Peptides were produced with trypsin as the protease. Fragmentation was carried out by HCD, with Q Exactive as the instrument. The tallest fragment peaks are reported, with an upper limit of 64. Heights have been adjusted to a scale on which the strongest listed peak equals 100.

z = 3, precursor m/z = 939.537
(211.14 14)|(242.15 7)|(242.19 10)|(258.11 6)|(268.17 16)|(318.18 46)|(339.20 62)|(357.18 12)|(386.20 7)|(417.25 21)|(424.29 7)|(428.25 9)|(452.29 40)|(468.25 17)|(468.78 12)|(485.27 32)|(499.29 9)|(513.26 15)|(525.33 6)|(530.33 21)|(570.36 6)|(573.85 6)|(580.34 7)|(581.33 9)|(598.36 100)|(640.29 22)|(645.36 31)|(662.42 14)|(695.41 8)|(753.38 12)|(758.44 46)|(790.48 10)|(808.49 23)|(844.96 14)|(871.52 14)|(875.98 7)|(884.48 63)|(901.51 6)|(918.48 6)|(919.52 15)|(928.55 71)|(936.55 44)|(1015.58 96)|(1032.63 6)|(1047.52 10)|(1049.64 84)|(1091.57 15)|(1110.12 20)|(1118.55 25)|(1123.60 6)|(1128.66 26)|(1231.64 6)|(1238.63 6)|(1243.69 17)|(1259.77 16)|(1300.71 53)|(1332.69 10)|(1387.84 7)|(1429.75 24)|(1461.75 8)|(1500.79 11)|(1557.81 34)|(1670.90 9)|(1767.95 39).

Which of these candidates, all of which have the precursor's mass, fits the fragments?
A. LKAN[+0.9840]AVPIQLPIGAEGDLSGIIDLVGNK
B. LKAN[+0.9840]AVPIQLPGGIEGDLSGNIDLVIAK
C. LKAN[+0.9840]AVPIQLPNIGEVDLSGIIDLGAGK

A, that is, LKAN[+0.9840]AVPIQLPIGAEGDLSGIIDLVGNK.

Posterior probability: 98%
Fragment matches: internal-PI 211.14 | internal-IQ 242.15 | b2 242.19 | internal-AN[+0.9840]A 258.11 | internal-AVP 268.17 | y3 318.18 | b7-H2O++ 339.20 | internal-AN[+0.9840]AV 357.18 | internal-KAN[+0.9840]A 386.20 | y4 417.25 | b4 428.25 | internal-PIQL 452.29 | internal-PIGAE 468.25 | b9++ 468.78 | b5 499.29 | y5 530.33 | a6 570.36 | b11++ 573.85 | b6-H2O 580.34 | b6-NH3 581.33 | b6 598.36 | y6 645.36 | internal-PIQLPI 662.42 | b7 695.41 | y7 758.44 | b8-H2O 790.48 | b8 808.49 | b17++ 844.96 | y8 871.52 | y18++ 884.48 | b18++ 901.51 | b9-NH3 919.52 | y9 928.55 | b9 936.55 | y10 1015.58 | b10 1049.64 | y22++ 1110.12 | y11 1128.66 | y12 1243.69 | b12 1259.77 | y13 1300.71 | b14 1387.84 | y14 1429.75 | y15 1500.79 | y16 1557.81 | y17 1670.90 | y18 1767.95